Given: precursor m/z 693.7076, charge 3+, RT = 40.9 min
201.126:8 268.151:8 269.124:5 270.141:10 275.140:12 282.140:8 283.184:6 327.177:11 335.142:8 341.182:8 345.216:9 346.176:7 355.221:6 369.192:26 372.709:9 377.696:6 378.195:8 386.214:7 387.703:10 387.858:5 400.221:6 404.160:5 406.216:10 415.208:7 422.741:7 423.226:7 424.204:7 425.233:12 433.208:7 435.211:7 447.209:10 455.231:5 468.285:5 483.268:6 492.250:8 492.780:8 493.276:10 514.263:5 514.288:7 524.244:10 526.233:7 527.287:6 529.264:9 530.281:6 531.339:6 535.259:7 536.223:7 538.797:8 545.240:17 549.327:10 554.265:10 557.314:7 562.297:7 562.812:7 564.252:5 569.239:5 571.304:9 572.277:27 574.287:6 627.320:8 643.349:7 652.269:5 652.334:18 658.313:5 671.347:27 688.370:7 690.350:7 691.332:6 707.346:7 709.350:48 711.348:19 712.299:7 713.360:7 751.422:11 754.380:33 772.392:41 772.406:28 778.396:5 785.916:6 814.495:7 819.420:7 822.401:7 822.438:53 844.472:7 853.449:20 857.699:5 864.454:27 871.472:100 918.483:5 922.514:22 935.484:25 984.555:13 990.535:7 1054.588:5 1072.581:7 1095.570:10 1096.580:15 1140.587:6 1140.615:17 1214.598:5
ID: RAADGTVTVLSSVIGTQFEK, probability 90%
Modified residues: none | Chemical formula: C90H151N25O31 | Theoretical neutral mass: 2078.1008 Da | Precursor error: +0.1 ppm | Bond coverage: 9 of 19 | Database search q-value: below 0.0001 | From protein: tRNA N6-adenosine threonylcarbamoyltransferase (tsaD, Q9ABZ9) | Residues: 28-47 | Taxon: Caulobacter vibrioides | Observed mass: 2078.101 Da | Order not fixed by the main ion series: R1-T6, S11-V13, T16-Q17, F18-K20
Interpreted peaks: internal TV at 201.126, b7-H2O(2+) at 327.177, y6-H2O(2+) at 346.176, b8-H2O(2+) at 377.696, b8-NH3(2+) at 378.195, internal IGTQ at 400.221, y3 at 423.226, b10(2+) at 492.780, b11-H2O(2+) at 527.287, b6-H2O at 554.265, b12-NH3(2+) at 571.304, b6 at 572.277, y5 at 652.334, b7 at 671.347, y6-H2O at 691.332, y6 at 709.350, b8-H2O at 754.380, b8 at 772.392, y7 at 822.438, b9-H2O at 853.449, b9 at 871.472, b10 at 984.555, y9-H2O at 990.535, y10 at 1095.570, b12-H2O at 1140.587

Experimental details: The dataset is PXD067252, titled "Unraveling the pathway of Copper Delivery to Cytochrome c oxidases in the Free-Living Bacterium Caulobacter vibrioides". Sample source (organism): Caulobacter vibrioides NA1000. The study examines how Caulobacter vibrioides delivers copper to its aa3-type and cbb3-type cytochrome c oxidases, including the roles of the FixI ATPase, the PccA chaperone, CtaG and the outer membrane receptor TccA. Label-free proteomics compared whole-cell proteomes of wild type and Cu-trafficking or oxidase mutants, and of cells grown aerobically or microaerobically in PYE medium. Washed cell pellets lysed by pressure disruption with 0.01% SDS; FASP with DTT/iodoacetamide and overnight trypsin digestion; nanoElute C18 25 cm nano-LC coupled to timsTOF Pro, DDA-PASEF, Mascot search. Digestion was done with trypsin. The data come from timsTOF Pro.